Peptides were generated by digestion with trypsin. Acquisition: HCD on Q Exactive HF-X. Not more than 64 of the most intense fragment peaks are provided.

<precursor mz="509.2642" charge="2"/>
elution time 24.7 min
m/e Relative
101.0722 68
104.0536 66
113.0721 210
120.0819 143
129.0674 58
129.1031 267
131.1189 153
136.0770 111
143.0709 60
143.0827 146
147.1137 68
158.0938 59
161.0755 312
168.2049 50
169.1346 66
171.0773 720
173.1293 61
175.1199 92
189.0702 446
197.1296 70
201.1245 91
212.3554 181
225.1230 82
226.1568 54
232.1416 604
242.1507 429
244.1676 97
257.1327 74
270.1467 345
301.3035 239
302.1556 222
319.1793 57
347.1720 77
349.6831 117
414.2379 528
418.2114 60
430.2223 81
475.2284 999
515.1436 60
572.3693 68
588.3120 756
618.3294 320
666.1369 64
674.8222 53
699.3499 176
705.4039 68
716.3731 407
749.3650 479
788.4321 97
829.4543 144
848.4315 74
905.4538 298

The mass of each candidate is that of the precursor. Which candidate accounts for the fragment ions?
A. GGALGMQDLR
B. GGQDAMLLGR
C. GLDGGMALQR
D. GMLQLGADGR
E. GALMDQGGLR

D, that is, GMLQLGADGR. Matches among the b and y ions: 1 for A, 2 for B, 2 for C, 10 for D and 3 for E.

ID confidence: confident
Fragment assignments: 475.23 is y5, 588.31 is y6, 232.14 is y2, 189.07 is b2, 242.15 is LQ internal, 716.37 is y7, 161.08 is a2, 302.16 is b3, 699.35 is y7-NH3, 829.45 is y8, 349.68 is y7-H2O++, 175.12 is y1, 347.17 is y3, 101.07 is immonium Q, 104.05 is immonium M, 418.21 is y4, 158.09 is y1-NH3, 129.07 is GA internal